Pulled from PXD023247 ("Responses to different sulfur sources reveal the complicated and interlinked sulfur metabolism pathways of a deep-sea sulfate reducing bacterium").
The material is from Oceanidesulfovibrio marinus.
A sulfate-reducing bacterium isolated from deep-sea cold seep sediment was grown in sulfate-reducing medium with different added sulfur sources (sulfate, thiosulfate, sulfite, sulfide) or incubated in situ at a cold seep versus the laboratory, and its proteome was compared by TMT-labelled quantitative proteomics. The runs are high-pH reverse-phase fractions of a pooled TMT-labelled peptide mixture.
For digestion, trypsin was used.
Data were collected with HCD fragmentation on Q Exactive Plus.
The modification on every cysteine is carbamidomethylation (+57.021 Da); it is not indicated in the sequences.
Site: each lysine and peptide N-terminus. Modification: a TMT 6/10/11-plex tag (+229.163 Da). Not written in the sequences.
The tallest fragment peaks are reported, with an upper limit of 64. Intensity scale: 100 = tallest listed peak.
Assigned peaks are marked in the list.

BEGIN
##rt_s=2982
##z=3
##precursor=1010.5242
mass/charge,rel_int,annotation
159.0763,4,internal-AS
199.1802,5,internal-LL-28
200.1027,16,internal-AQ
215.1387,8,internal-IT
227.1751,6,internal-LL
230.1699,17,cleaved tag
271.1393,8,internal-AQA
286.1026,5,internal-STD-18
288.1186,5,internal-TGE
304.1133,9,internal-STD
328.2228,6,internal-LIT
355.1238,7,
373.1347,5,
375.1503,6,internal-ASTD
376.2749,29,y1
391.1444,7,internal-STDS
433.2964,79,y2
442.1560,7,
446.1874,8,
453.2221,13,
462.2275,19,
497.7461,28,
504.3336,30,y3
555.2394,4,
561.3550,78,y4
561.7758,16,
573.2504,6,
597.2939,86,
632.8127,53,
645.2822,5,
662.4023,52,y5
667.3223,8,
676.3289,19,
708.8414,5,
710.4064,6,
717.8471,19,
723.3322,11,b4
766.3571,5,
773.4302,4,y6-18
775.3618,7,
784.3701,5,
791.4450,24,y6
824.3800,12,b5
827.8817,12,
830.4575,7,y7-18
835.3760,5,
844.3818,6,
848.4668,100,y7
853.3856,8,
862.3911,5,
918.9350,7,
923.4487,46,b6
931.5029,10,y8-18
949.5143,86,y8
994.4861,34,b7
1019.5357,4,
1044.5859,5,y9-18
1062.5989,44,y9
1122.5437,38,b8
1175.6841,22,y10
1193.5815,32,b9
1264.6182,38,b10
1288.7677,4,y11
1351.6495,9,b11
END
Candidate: ACFDTVAQAASTDSSLLITGETGAGK - 0.99
Modified residues: only the fixed ones; Formula: C123[13C]8H215N31[15N]2O46S; Monoisotopic mass: 3028.5429 Da; Precursor error: +2.6 ppm; Cleavages seen: 19 of 25; Observed mass: 3028.551 Da; Order taken from the database: A1-D4, T12-S15